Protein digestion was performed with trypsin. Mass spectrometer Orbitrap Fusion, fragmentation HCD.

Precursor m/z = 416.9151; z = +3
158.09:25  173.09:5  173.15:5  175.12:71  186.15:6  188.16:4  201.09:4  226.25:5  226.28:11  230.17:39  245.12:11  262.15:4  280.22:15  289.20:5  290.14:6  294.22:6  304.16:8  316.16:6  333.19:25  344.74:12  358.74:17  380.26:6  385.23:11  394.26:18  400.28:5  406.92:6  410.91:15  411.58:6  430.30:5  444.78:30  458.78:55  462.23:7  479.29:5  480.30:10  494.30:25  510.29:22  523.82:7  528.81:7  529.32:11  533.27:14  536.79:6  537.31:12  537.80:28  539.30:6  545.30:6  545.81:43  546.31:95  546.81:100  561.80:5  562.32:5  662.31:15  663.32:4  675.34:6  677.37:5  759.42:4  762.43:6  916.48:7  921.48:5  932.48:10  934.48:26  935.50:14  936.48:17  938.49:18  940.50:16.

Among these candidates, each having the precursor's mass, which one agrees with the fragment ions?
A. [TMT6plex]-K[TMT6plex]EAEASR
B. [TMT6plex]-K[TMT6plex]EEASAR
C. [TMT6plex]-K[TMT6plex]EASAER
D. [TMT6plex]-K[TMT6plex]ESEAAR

Option A, [TMT6plex]-K[TMT6plex]EAEASR.

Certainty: secure, 99%
Ion assignments: y1-NH3 (158.09), y1 (175.12), whole tag (230.17), y2-NH3 (245.12), y2 (262.15), b1^2 (294.22), y3-NH3 (316.16), y3 (333.19), b2^2 (358.74), b3^2 (394.26), precursor-H2O^3 (410.91), b4^2 (458.78), y4 (462.23), b5^2 (494.30), b6-H2O^2 (528.81), y5 (533.27), y6 (662.31)